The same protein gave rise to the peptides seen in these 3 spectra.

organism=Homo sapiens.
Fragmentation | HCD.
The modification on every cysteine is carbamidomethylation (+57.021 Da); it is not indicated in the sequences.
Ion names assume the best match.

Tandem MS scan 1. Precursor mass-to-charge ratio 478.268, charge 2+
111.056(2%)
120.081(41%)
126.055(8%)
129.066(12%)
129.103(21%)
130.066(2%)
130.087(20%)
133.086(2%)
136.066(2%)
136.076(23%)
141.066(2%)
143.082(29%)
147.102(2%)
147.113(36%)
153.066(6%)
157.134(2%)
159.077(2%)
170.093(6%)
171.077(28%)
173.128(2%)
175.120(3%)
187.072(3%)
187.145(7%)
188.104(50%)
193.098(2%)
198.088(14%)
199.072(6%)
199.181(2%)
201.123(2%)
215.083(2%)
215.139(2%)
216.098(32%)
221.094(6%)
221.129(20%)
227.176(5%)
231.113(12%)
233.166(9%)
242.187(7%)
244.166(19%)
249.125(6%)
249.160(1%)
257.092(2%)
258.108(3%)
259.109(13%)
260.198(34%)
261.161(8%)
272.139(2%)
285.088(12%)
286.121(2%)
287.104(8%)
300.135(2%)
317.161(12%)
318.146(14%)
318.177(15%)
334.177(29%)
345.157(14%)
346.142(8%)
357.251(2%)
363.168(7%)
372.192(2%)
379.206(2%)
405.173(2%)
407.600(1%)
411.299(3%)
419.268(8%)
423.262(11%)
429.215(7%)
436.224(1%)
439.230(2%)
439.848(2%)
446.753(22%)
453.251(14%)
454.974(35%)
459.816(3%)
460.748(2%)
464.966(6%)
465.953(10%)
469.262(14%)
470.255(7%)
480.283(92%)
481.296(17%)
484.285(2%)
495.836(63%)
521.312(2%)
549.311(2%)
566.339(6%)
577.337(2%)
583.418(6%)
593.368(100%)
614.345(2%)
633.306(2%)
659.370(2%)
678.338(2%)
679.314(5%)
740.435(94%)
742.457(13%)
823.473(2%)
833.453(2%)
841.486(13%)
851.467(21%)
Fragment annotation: 147.113 y1; 260.198 y2; 423.262 y3; 480.283 y4; 593.368 y5; 740.435 y6; 841.486 y7; 216.098 b2; 363.168 b3; 129.103 y1-H2O; 130.087 y1-NH3; 242.187 y2-H2O; 823.473 y7-H2O; 198.088 b2-H2O; 199.072 b2-NH3; 345.157 b3-H2O; 346.142 b3-NH3; 679.314 b6-NH3; 188.104 a2; 469.262 prec-H2O++; 193.098 internal GY-CO; 221.094 internal GY; 221.129 internal TF-CO; 231.113 internal TF-H2O; 233.166 internal FL-CO; 249.125 internal TF; 261.161 internal FL; 334.177 internal LGY; 120.081 imm F; 136.076 imm Y
Suggested sequence: NTFLGYLK
Match confidence: 99%
Next best: n/a

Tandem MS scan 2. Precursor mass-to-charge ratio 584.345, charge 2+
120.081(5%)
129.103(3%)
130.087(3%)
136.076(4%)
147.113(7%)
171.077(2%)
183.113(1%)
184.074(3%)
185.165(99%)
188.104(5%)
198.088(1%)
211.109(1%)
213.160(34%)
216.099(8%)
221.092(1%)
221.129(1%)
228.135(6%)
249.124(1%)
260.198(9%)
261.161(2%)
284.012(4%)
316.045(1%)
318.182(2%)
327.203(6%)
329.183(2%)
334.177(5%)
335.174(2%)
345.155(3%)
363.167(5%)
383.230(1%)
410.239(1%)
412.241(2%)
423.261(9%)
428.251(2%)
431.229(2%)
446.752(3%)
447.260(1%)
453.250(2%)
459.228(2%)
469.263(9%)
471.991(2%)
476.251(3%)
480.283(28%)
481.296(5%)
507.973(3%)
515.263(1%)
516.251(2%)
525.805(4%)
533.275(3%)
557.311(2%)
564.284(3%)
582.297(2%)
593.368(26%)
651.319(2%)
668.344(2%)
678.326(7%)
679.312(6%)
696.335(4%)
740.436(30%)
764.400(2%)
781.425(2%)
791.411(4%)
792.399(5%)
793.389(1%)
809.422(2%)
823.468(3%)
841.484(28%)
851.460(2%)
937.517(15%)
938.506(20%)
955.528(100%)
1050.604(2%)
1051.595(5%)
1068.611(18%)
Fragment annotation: 147.113 y1; 260.198 y2; 423.261 y3; 480.283 y4; 593.368 y5; 740.436 y6; 841.484 y7; 955.528 y8; 1068.611 y9; 213.160 b2; 327.203 b3; 428.251 b4; 129.103 y1-H2O; 130.087 y1-NH3; 823.468 y7-H2O; 412.241 y7-H2O++; 937.517 y8-H2O; 938.506 y8-NH3; 469.263 y8-H2O++; 1050.604 y9-H2O; 525.805 y9-H2O++; 410.239 b4-H2O; 557.311 b5-H2O; 185.165 a2; 188.104 internal NT-CO; 198.088 internal NT-H2O; 216.099 internal NT; 221.092 internal GY; 221.129 internal TF-CO; 228.135 internal LN; 249.124 internal TF; 261.161 internal FL; 318.182 internal FLG; 329.183 internal LNT; 334.177 internal LGY; 345.155 internal NTF-H2O; 363.167 internal NTF; 447.260 internal LGYL; 476.251 internal LNTF; 120.081 imm F; 136.076 imm Y
Suggested sequence: VLNTFLGYLK
Match confidence: 99%
Next best: n/a

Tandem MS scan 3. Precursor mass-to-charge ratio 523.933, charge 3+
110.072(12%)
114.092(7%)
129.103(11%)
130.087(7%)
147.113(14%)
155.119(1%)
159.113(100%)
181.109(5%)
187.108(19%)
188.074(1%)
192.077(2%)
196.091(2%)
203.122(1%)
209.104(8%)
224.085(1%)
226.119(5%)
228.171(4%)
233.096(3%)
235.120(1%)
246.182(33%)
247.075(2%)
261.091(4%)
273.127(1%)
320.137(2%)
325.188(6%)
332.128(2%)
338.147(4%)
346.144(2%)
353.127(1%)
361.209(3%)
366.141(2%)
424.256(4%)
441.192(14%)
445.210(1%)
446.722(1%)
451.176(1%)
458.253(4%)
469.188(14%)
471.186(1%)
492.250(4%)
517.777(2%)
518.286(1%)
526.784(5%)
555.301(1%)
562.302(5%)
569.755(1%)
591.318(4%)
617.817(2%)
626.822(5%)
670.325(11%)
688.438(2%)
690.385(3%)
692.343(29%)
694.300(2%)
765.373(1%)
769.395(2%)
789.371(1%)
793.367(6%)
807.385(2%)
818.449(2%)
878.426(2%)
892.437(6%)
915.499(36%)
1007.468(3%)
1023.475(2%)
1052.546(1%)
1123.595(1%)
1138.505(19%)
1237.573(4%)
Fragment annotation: 147.113 y1; 246.182 y2; 361.209 y3; 181.109 y3++; 492.250 y4; 591.318 y5; 690.385 y6; 818.449 y7; 915.499 y8; 458.253 y8++; 526.784 y9++; 1123.595 y10; 562.302 y10++; 626.822 y11++; 692.343 y12++; 187.108 b2; 129.103 y1-H2O; 130.087 y1-NH3; 228.171 y2-H2O; 517.777 y9-H2O++; 617.817 y11-H2O++; 159.113 a2; 209.104 internal AH; 226.119 internal PQ; 233.096 internal ME-CO; 235.120 internal HP; 247.075 internal MD; 261.091 internal ME; 320.137 internal EAH-H2O; 325.188 internal PQV; 332.128 internal MEA; 338.147 internal EAH; 346.144 internal VMD; 424.256 internal PQVV; 445.210 internal VVMD; 469.188 internal MEAH; 555.301 internal PQVVM; 670.325 internal PQVVMD; 110.072 imm H
Suggested sequence: SVMEAHPQVVMDVK
Match confidence: 99%
Next best: n/a

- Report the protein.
  Glutamyl-tRNA(Gln) amidotransferase subunit B, mitochondrial (GATB, O75879).

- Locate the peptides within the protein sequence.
  VLNTFLGYLK (426-435), NTFLGYLK (428-435), SVMEAHPQVVMDVK (507-520).

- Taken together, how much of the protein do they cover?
  Of the 557 residues in the protein, the peptides cover 24, or 4%.